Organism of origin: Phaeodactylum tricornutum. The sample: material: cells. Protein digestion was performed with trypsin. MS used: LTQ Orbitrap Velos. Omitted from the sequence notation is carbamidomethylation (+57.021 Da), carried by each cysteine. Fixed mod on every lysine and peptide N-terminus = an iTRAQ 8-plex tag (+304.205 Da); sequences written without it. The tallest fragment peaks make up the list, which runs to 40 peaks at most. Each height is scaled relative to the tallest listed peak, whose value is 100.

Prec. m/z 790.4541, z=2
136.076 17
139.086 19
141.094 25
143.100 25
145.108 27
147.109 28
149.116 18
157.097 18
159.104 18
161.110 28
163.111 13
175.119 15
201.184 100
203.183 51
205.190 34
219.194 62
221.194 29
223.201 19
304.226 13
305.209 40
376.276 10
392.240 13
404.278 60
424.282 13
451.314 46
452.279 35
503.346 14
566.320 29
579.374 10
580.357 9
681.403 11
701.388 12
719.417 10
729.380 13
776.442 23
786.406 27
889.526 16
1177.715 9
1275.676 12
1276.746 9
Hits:
#1 FNYGLTEK, secure
Theoretical neutral mass: 1578.8867 Da
Mass error: +4.4 ppm
Matched intensity: 26%
Backbone bonds with an ion: 7 of 7
From protein: Small ribosomal subunit protein uS4c (rps4, A0T0H2)
Neutral mass: 1578.894 Da
Residues the ladder does not order: none
Assigned peaks: 136.076 imm(Y), 305.209 whole tag, 424.282 a1, 451.314 y1, 452.279 b1, 566.320 b2, 580.357 y2, 681.403 y3, 701.388 a3, 729.380 b3, 786.406 b4